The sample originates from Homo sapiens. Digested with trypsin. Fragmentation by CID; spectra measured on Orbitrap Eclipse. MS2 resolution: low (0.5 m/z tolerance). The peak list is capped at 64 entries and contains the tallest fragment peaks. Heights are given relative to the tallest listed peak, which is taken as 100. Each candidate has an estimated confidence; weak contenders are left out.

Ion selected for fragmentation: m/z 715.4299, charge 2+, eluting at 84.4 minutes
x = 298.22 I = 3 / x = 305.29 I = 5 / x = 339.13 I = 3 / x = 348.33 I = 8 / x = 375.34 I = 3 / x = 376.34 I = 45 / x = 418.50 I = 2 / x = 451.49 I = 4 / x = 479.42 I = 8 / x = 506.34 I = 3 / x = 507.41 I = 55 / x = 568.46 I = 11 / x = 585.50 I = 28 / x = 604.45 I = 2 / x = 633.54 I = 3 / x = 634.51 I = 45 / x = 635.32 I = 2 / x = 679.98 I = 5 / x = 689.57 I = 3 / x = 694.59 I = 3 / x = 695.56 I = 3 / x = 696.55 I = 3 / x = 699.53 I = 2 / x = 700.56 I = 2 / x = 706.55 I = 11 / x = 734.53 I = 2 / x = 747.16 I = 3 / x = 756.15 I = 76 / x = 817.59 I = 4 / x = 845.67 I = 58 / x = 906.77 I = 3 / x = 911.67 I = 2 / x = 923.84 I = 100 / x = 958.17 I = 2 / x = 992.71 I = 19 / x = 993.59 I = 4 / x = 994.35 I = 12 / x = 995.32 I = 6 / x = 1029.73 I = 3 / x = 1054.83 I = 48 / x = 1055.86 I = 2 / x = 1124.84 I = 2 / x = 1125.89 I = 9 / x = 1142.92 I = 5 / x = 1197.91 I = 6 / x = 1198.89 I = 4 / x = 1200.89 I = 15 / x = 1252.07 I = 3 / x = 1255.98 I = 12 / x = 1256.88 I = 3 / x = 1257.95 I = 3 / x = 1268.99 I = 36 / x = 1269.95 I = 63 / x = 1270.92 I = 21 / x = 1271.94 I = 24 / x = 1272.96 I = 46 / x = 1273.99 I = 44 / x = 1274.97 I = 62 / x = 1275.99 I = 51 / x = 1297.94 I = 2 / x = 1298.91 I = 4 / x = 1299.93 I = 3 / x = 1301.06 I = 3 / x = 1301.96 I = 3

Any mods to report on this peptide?
Yes, report a TMTpro tag on the N-terminus.

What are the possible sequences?
1. [TMTpro]-AMPLQPSILR, probability 99%

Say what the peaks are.
585.50 → y5
923.84 → y8 +PLQ
1054.83 → y9 +M
376.34 → b1 +[TMTpro]-A
507.41 → b2 +M
604.45 → b3 +P
845.67 → b5 +LQ
1029.73 → b7 +PS
1142.92 → b8 +I
1255.98 → b9 +L
568.46 → y5-NH3
695.56 → y6-H2O
906.77 → y8-NH3
699.53 → b4-H2O
1124.84 → b8-H2O
1125.89 → b8-NH3
348.33 → a1
479.42 → a2
689.57 → a4
706.55 → precursor-H2O 2+
1055.86 → y9 M+1
1256.88 → b9 M+1